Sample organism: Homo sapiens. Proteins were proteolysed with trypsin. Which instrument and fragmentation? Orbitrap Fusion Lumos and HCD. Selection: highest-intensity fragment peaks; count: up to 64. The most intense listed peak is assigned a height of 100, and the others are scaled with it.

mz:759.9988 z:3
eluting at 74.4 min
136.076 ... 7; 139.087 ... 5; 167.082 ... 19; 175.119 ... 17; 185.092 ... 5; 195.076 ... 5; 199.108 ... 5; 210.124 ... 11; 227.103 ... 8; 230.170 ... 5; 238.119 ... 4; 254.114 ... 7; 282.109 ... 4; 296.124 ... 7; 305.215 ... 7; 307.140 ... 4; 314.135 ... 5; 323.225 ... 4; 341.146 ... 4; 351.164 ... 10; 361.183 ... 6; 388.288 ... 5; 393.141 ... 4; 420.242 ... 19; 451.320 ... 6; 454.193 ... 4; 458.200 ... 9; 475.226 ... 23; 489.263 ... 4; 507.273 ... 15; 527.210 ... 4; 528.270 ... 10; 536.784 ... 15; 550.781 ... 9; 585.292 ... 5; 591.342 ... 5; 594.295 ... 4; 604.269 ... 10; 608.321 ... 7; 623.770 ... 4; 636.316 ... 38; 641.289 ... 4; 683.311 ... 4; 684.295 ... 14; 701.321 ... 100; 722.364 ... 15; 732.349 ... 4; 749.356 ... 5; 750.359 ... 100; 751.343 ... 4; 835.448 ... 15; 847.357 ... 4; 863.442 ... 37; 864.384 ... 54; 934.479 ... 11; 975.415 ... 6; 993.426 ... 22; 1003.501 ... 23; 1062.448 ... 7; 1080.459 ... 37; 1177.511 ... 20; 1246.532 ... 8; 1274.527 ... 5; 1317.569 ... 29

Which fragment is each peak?
175.119 y_1+, 361.183 y_3+, 475.226 y_4+, 238.119 y_4++, 604.269 y_5+, 701.321 y_6+, 351.164 y_6++, 864.384 y_7+, 993.426 y_8+, 1080.459 y_9+, 1177.511 y_10+, 420.242 b_1+, 507.273 b_2+, 636.316 b_3+, 750.359 b_4+, 863.442 b_5+, 934.479 b_6+, 458.200 y_4-NH3+, 683.311 y_6-H2O+, 684.295 y_6-NH3+, 847.357 y_7-NH3+, 975.415 y_8-H2O+, 1062.448 y_9-H2O+, 1246.532 y_11-H3PO4+, 623.770 y_11-H3PO4++, 1317.569 y_12-H3PO4+, 489.263 b_2-H2O+, 732.349 b_4-H2O+, 1003.501 b_7-H3PO4+, 608.321 a_3+, 722.364 a_4+, 835.448 a_5+, 167.082 int. PS-H2O, 185.092 int. PS, 199.108 int. PE-CO, 227.103 int. PE, 296.124 int. PSE-H2O, 314.135 int. PSE, 341.146 int. PEN, 527.210 int. PENGE, 136.076 Y immonium, 305.215 tag ion

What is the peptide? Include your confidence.
1) (tmtpro)-DSENLAS(ph)PSEYPENGER, 99%

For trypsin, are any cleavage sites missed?
There are none.